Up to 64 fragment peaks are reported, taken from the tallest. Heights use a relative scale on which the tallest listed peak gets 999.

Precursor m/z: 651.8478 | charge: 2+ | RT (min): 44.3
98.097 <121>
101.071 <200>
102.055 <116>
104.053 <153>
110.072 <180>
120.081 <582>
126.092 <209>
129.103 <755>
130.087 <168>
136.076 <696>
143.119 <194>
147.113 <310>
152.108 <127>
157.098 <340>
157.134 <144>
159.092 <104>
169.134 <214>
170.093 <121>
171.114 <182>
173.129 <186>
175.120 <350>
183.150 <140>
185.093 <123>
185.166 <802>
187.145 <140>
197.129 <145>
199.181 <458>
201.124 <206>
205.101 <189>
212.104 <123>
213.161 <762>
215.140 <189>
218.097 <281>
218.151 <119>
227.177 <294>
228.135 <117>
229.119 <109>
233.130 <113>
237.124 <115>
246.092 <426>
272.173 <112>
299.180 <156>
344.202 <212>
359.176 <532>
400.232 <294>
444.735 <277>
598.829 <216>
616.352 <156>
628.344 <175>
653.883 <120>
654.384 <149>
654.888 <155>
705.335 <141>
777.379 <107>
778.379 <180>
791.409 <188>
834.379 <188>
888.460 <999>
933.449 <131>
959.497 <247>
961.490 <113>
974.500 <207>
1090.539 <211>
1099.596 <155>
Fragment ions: y1 175.120 | y2 272.173 | y3 400.232 | y5 628.344 | y6 791.409 | y7 888.460 | y7++ 444.735 | y8 959.497 | y9 1090.539 | b2 213.161 | b3 344.202 | a2 185.166 | imm(Q) 101.071 | imm(M) 104.053 | imm(Y) 136.076
Call: VLMAPYLDQPR, 99%
Mass error: +0.7 ppm; Explained intensity: 36%; Bond coverage: 8 of 10; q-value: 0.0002; Precursor neutral mass: 1301.681 Da; Residues whose order the peaks leave open: V1-L2, L7-D8

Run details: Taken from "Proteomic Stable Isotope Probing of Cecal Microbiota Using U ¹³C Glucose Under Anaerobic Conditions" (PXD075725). Recorded for this sample: organism: mouse cecal microbiota; treatment: 100% U-13C glucose labelling; medium: deoxygenated M9 medium with 0.3 g/L sodium thioglycolate; setting: anaerobic incubation. Cleaved with trypsin. The mass spectrometer used was Orbitrap Fusion Lumos, with HCD as the fragmentation method.